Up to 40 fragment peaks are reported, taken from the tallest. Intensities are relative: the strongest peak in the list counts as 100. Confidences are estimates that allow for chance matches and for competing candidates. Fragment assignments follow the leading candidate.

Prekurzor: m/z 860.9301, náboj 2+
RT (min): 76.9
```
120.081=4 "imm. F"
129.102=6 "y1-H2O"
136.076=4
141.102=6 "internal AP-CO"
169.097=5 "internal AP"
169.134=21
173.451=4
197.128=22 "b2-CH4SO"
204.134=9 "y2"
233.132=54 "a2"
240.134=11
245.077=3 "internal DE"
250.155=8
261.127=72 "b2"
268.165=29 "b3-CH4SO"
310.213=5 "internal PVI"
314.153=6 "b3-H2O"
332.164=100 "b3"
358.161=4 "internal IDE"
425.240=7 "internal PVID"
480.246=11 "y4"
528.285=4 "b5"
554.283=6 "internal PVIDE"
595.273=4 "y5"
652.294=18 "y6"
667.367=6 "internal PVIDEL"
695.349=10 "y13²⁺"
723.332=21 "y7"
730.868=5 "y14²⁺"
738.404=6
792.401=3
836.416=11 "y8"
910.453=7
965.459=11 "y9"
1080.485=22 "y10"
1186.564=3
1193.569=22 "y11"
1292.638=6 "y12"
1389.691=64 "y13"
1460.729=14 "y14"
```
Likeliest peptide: M[Oxidation]IAPVIDELAGDFEGK
Confidence: 99%
Chemical formula: C76H121N17O26S
Mass error: +3.9 ppm
Share of listed intensity explained: 89%
Bonds covered: 12 of 15
Species: Sulfurospirillum multivorans
Order not fixed by the main ion series: M1-I2, F13-E14, G15-K16

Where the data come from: The study's record names Sulfurospirillum multivorans and Sulfurospirillum cavolei NBRC 109482. Proteomics of Sulfurospirillum multivorans and Sulfurospirillum cavolei to study fermentative hydrogen production. Cells were grown on pyruvate alone (fermentation) or pyruvate with fumarate as electron acceptor (respiration), and their proteomes were compared to identify the hydrogenase and enzymes involved in fermentation. The peptides result from digestion with trypsin. The mass spectrometer used was Orbitrap Fusion, with HCD as the fragmentation method.